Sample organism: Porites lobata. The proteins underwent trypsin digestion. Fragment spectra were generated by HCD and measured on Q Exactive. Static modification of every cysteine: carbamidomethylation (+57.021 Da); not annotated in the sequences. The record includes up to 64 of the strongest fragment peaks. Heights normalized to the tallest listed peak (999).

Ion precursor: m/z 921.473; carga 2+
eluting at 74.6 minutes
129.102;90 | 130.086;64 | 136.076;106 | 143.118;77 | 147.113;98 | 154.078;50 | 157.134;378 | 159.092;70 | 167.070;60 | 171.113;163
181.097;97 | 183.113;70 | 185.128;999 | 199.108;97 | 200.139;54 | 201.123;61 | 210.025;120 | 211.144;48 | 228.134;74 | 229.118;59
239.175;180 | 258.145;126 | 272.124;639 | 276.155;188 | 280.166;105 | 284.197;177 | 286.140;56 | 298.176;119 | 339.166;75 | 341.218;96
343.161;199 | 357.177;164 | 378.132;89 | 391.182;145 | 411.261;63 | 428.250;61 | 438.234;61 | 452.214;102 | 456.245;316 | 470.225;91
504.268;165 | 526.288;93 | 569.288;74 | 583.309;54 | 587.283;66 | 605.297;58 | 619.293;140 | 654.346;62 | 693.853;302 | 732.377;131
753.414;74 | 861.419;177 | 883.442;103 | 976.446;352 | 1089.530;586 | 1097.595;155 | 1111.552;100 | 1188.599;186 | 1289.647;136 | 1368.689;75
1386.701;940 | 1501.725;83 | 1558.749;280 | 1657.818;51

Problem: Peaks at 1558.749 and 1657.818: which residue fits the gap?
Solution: Here the gap is 99.069, a match for valine (V) with its residue mass of 99.068.

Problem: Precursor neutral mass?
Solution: Take the m/z, subtract 1.00728, multiply what remains by 2, and you get 1840.931 Da.

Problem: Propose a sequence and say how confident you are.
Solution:
#1 LAVGDPTVLDELDLDEK (confidence 99%)

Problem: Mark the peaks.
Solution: {"147.113": "y1 +K", "276.155": "y2 +E", "391.182": "y3 +D", "504.268": "y4 +L", "619.293": "y5 +D", "732.377": "y6 +L", "861.419": "y7 +E", "976.446": "y8 +D", "1089.530": "y9 +L", "1188.599": "y10 +V", "1289.647": "y11 +T", "1386.701": "y12 +P", "693.853": "y12++", "1501.725": "y13 +D", "1558.749": "y14 +G", "1657.818": "y15 +V", "185.128": "b2 +LA", "284.197": "b3 +V", "341.218": "b4 +G", "456.245": "b5 +D", "654.346": "b7 +PT", "753.414": "b8 +V", "129.102": "y1-H2O", "130.086": "y1-NH3", "258.145": "y2-H2O", "1368.689": "y12-H2O", "438.234": "b5-H2O", "157.134": "a2", "428.250": "a5", "143.118": "internal AV-CO", "171.113": "internal AV", "181.097": "internal PT-H2O", "183.113": "internal TV-H2O", "199.108": "internal PT", "201.123": "internal TV", "228.134": "internal AVG", "229.118": "internal LD", "272.124": "internal VGD", "280.166": "internal PTV-H2O", "298.176": "internal PTV", "343.161": "internal AVGD", "411.261": "internal PTVL", "526.288": "internal PTVLD"}